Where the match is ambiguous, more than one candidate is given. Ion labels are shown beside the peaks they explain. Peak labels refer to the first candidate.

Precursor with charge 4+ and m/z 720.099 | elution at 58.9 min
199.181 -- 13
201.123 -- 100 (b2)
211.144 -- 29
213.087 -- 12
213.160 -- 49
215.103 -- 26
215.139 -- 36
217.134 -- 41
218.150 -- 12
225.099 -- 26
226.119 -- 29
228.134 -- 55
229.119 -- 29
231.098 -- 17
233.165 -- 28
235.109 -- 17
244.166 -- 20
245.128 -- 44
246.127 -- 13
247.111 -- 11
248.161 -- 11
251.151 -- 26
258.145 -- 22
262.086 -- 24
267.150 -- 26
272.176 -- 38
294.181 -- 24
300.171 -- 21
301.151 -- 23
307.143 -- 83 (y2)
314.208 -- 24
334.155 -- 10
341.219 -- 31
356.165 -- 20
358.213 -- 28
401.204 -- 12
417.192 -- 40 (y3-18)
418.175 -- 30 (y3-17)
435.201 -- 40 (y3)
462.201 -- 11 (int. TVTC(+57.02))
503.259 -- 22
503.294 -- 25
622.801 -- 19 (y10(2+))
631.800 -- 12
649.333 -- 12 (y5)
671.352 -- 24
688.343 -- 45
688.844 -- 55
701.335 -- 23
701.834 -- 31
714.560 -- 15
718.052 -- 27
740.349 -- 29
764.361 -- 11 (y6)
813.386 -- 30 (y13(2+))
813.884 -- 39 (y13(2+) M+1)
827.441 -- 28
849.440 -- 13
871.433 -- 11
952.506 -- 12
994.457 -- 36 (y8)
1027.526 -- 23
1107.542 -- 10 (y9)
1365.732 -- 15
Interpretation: VTVTC(+57.02)TSGFWIFFSHLTEDTIQC(+57.02)K
Conf.: good
Alternatives: n/a
Modified residues: carbamidomethylation on C5 and carbamidomethylation on C23
Monoisotopic mass: 2876.3513 Da
Share of listed intensity explained: 27%
Cleavages seen: 9 of 23
Order taken from the database: V1-T2, V3-I11, F12-S14, T17-E18, T20-I21, C23-K24

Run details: Conditions of this sample: organism: Vibrio anguillarum. Protein cleavage by trypsin. MS/MS on Q Exactive, fragmentation by HCD.